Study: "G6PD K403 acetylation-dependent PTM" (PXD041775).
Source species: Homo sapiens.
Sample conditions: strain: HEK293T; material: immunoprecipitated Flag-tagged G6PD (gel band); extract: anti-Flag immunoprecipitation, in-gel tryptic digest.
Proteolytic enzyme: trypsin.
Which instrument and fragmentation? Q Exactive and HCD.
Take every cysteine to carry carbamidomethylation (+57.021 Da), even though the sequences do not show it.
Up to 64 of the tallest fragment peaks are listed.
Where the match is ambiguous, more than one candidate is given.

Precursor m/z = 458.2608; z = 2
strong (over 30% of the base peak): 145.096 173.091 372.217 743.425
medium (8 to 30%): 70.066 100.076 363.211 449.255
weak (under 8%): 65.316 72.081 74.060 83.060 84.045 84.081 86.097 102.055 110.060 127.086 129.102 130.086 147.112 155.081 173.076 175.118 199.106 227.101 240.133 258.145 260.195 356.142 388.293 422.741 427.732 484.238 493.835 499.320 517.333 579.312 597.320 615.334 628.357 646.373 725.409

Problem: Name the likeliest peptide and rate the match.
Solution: ATPEEKLK
ID confidence: 0.99

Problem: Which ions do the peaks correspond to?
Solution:
ion	m/z
immonium P	70.066
immonium T	74.060
immonium E-H2O	84.045
immonium K-NH3	84.081
immonium L/I	86.097
immonium E	102.055
y1-H2O	129.102
y1-NH3	130.086
a2	145.096
y1	147.112
b2-H2O	155.081
b2	173.091
int(TP)	199.106
int(PE)	227.101
int(EK-H2O)	240.133
int(EK)	258.145
y2	260.195
int(PEE)	356.142
y6-H2O++	363.211
y6++	372.217
y3	388.293
y7++	422.741
precursor-H2O++	449.255
int(PEEK)	484.238
y4-H2O	499.320
y4	517.333
int(PEEKL)	597.320
y5-H2O	628.357
y5	646.373
y6-H2O	725.409
y6	743.425

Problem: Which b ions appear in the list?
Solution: b2.